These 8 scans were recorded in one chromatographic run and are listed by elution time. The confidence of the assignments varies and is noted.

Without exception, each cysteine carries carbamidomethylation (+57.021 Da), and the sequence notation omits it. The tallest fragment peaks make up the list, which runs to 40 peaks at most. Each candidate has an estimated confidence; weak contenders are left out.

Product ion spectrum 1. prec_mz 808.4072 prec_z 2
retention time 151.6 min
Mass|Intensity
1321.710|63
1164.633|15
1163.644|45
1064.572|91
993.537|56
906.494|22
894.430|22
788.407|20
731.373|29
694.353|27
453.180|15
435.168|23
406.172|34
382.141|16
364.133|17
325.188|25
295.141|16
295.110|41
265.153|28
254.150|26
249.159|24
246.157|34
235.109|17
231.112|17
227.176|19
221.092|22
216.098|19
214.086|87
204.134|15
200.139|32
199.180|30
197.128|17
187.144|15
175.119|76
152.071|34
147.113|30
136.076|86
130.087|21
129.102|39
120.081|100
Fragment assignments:
m/z 120.081: F immonium
m/z 136.076: Y immonium
m/z 175.119: y1
m/z 231.112: b2-CH4SO
m/z 295.110: b2
m/z 364.133: b3-H2O
m/z 382.141: b3
m/z 435.168: b4-H2O
m/z 453.180: b4
m/z 694.353: y5
m/z 906.494: y7
m/z 993.537: y8
m/z 1064.572: y9
m/z 1163.644: y10
m/z 1321.710: y12
Ranked matches: {"FM(+15.99)SAVASVLAEK(+27.99)YR": 0.85}
Intensity explained: 51%
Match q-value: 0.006

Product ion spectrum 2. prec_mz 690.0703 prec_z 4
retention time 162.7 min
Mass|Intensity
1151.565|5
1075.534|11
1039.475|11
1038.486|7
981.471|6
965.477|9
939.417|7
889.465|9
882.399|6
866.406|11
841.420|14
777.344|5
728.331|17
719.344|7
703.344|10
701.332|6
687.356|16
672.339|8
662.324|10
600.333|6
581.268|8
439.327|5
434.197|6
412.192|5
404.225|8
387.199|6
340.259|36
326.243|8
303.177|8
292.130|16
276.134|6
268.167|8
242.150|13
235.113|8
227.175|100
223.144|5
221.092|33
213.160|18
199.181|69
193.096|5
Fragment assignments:
m/z 193.096: a2
m/z 221.092: b2
m/z 268.167: int(PAV)
m/z 276.134: int(GAF)
m/z 292.130: b3
m/z 434.197: y4
m/z 581.268: y5
m/z 728.331: y6
m/z 777.344: b8-H2O
m/z 841.420: y7
m/z 882.399: y15++
m/z 981.471: y17++
m/z 1075.534: y9
Ranked matches: {"YGAFGMPAVVAH(+15.99)YDGEPHLFFGSDR with an M+1 precursor": 0.40, "YGAFGM(+15.99)PAVVAHYDGEPHLFFGSDR with an M+1 precursor": 0.40}

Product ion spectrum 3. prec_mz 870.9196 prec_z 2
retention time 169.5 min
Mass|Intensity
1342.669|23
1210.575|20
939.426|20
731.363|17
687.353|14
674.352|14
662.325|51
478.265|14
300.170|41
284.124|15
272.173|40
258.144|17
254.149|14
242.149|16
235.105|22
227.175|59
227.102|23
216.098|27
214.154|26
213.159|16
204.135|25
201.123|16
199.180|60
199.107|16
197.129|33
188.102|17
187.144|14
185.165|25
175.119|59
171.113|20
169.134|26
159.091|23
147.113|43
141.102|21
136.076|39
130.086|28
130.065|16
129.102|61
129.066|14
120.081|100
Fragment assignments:
m/z 120.081: F immonium
m/z 129.102: y1-H2O
m/z 130.086: y1-NH3
m/z 147.113: y1
m/z 159.091: W immonium
m/z 169.134: a2
m/z 197.129: b2
m/z 258.144: y2-H2O
m/z 284.124: int(PEG)
m/z 939.426: y8
m/z 1210.575: y11
Ranked matches: {"VPEGFTAVMSATSWEK with an M+1 precursor": 0.70}

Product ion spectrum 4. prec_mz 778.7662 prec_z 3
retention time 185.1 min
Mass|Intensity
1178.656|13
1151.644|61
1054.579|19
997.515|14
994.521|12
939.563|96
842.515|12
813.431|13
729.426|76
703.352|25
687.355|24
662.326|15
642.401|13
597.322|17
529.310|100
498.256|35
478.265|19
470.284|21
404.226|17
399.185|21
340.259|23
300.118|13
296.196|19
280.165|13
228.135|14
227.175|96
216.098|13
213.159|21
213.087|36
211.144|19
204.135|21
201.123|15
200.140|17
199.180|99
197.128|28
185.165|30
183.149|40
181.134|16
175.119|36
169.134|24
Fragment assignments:
m/z 169.134: int(PV-CO)
m/z 175.119: y1
m/z 183.149: int(PI-CO)
m/z 197.128: int(PV)
m/z 200.140: int(VQ-CO)
m/z 201.123: int(SL)
m/z 211.144: int(PI)
m/z 213.087: int(DP)
m/z 216.098: int(QS)
m/z 228.135: int(VQ)
m/z 296.196: int(PVV)
m/z 300.118: b3
m/z 399.185: b4
m/z 470.284: y9++
m/z 498.256: b5
m/z 529.310: y5
m/z 597.322: b6
m/z 642.401: y6
m/z 729.426: y7
m/z 842.515: y8
m/z 939.563: y9
m/z 994.521: b10-H2O
m/z 1054.579: y10
m/z 1151.644: y11
Ranked matches: {"SDPVVVQSLSVAPDPISIPGSLR with an M+1 precursor": 0.99}
Intensity explained: 62%
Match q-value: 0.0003

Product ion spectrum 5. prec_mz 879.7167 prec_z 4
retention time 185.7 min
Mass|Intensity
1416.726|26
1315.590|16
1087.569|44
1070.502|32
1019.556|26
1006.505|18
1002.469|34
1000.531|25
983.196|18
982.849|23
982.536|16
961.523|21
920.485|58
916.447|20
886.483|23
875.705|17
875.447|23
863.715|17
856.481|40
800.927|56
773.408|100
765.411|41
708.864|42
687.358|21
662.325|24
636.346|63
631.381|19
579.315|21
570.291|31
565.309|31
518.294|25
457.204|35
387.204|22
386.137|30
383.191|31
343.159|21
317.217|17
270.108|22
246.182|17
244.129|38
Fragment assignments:
m/z 343.159: int(NLD)
m/z 387.204: y6++
m/z 457.204: int(NLDN)
m/z 565.309: y4
m/z 636.346: y5
m/z 708.864: y12++
m/z 765.411: y13++
m/z 773.408: y6
m/z 800.927: y14++
m/z 886.483: y7
m/z 1000.531: y8
m/z 1087.569: y9
m/z 1416.726: y12
Ranked matches: {"KVM(+15.99)AALSNAVKNLDNLSQALSELSNLHAYNLR with an M+2 precursor": 0.40, "KVM(+15.99)AALSNAVKN(+0.98)LDNLSQALSELSNLHAYNLR with an M+1 precursor": 0.15, "KVM(+15.99)AALSNAVKNLDN(+0.98)LSQALSELSNLHAYNLR with an M+1 precursor": 0.15, "KVM(+15.99)AALSN(+0.98)AVKNLDNLSQALSELSNLHAYNLR with an M+1 precursor": 0.15}

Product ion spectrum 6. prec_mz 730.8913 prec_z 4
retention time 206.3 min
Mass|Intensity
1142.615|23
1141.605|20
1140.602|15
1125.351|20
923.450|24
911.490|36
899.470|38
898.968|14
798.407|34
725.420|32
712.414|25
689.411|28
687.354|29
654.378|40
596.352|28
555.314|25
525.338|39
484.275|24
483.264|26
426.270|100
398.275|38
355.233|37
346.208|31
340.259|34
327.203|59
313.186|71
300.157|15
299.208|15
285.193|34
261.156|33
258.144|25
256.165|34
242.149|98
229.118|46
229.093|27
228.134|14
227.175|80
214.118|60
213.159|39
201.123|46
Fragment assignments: no assignments
Ranked matches: no confident match

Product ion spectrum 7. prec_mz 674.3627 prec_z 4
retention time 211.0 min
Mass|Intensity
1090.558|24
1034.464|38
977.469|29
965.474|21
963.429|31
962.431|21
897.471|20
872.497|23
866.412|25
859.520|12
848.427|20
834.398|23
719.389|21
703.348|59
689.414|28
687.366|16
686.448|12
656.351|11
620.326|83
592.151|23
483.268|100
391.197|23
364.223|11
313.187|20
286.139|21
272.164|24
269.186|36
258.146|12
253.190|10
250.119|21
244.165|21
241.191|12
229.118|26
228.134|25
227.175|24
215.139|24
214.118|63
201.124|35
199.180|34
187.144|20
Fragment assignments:
m/z 201.124: a2
m/z 229.118: b2
m/z 258.146: a3
m/z 286.139: b3
m/z 391.197: int(INY)
m/z 483.268: y4
m/z 620.326: y5
m/z 719.389: y6
m/z 848.427: y7
m/z 897.471: b9-H2O
m/z 977.469: y8
m/z 1090.558: y9
Ranked matches: {"IDGITLSQSLAIINYLEEVHPNPR with an M+2 precursor": 0.75, "IDGITLSQSLAIIN(+0.98)YLEEVHPNPR with an M+1 precursor": 0.10}

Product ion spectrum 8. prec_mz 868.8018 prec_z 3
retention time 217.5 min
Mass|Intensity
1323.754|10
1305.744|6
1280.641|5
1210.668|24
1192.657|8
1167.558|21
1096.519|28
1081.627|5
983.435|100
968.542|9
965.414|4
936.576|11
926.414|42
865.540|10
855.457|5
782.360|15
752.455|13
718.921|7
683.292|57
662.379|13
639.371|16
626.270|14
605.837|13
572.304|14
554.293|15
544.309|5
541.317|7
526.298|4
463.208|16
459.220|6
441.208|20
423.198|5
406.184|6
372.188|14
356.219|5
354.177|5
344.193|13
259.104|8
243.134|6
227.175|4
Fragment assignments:
m/z 227.175: int(LL)
m/z 243.134: int(LE)
m/z 259.104: b4
m/z 344.193: a5
m/z 354.177: b5-H2O
m/z 356.219: int(LLE)
m/z 372.188: b5
m/z 406.184: y3
m/z 441.208: b6-H2O
m/z 459.220: b6
m/z 463.208: y4
m/z 544.309: a7
m/z 554.293: b7-H2O
m/z 572.304: b7
m/z 626.270: y5
m/z 639.371: int(PSVLLE)
m/z 683.292: y6
m/z 782.360: y7
m/z 855.457: b10
m/z 926.414: y9
m/z 968.542: b11
m/z 983.435: y10
m/z 1081.627: b12
m/z 1096.519: y11
m/z 1167.558: y12
m/z 1192.657: b13-H2O
m/z 1210.668: b13
m/z 1280.641: y13
m/z 1305.744: b14-H2O
m/z 1323.754: b14
Ranked matches: {"SGGGLSLPSVLLELLALGGSVGYGCAR with an M+1 precursor": 0.99}
Intensity explained: 85%
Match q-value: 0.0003

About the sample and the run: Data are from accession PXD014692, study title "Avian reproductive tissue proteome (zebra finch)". The sample under study is from Taeniopygia guttata. Gonads dounced in RIPA buffer, 150 µg protein run on NuPAGE gel, 4 molecular-weight fractions per sample, in-gel trypsin digestion, StageTip desalting; EASY-nLC 1200 C18 215-min gradient, Q Exactive HF Top20 DDA, MaxQuant LFQ. Experimental condition: run type: fraction series; extract: RIPA buffer protein extract, SDS-PAGE in-gel tryptic digest. Proteolytic enzyme: trypsin. For these spectra the fragmentation method was HCD.